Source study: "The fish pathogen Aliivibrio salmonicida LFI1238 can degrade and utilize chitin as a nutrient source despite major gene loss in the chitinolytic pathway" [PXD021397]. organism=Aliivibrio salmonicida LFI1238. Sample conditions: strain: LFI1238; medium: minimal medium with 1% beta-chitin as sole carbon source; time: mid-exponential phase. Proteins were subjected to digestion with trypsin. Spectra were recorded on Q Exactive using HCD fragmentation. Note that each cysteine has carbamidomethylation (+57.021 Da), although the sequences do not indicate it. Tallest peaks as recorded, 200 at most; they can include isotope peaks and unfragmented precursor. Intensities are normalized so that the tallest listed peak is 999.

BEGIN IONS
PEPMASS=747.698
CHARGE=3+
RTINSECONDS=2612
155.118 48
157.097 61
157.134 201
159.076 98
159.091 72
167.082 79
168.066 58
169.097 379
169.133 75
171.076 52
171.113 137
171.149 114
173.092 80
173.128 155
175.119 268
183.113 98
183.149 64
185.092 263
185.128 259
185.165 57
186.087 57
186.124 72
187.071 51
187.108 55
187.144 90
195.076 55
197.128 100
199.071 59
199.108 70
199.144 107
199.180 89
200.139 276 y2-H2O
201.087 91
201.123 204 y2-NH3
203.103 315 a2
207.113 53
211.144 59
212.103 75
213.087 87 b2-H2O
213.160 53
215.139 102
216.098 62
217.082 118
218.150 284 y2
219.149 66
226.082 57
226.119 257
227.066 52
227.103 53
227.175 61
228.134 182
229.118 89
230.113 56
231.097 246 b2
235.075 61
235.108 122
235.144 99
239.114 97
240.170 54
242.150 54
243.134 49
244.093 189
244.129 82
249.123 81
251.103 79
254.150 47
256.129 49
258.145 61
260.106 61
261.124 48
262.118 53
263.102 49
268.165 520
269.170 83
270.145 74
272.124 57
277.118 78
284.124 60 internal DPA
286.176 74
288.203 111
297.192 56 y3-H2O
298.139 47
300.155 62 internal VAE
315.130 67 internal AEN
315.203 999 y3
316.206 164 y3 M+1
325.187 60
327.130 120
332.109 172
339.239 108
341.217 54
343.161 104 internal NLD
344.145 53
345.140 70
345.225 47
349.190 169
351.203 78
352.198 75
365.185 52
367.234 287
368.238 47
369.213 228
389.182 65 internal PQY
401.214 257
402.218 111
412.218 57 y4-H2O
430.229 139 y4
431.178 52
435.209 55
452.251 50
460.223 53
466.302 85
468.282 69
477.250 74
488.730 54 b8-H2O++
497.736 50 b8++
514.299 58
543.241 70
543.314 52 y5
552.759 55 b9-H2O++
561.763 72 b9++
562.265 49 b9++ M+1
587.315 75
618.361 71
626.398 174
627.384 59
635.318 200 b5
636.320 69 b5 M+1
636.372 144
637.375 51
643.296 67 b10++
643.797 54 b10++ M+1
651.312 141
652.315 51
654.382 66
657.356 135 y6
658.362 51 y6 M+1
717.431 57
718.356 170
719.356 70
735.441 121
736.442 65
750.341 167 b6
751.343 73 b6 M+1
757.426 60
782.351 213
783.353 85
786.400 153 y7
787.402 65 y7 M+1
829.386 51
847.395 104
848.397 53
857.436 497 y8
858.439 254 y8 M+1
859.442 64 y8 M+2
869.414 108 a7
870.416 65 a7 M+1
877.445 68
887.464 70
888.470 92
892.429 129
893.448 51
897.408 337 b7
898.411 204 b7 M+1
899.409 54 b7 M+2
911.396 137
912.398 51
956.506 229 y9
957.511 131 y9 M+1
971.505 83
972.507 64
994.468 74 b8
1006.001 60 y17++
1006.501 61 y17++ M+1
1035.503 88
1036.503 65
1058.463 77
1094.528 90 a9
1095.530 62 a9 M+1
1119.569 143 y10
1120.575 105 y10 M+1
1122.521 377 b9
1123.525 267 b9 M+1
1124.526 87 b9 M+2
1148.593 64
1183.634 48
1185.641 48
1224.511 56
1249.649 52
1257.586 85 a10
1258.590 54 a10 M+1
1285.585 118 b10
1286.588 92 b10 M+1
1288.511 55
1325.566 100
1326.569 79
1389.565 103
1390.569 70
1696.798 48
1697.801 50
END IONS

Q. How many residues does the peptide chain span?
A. Its length is 19 residues.

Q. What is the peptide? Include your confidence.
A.
* TETFRDFPQYVAENLDPAK (99%)

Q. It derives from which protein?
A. tRNA uridine(34) hydroxylase (trhO, B6EQJ5), residues 151 to 169.